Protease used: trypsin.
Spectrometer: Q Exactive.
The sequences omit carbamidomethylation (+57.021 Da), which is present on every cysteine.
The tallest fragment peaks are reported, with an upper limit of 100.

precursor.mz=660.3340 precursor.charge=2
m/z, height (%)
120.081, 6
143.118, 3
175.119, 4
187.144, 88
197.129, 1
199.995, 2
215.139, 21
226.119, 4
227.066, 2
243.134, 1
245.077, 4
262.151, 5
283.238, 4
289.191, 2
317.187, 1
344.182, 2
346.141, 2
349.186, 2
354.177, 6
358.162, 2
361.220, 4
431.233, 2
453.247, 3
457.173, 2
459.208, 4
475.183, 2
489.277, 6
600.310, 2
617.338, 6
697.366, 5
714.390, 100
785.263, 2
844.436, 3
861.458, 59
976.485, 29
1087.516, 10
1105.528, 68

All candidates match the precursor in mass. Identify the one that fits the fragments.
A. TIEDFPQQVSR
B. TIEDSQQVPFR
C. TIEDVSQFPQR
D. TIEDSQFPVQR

It is A, TIEDFPQQVSR.

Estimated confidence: 99%
Fragment matches: Imm-F = 120.08, y1 = 175.12, a2 = 187.14, b2-H2O = 197.13, b2 = 215.14, internal PQ = 226.12, internal ED-H2O = 227.07, internal IE = 243.13, internal ED = 245.08, y2 = 262.15, b3 = 344.18, y6-NH3²⁺ = 349.19, internal PQQ = 354.18, internal IED = 358.16, y3 = 361.22, y7²⁺ = 431.23, internal PQQV = 453.25, b4 = 459.21, y4 = 489.28, y5-NH3 = 600.31, y5 = 617.34, y6-NH3 = 697.37, y6 = 714.39, y7-NH3 = 844.44, y7 = 861.46, y8 = 976.49, y9-H2O = 1087.52, y9 = 1105.53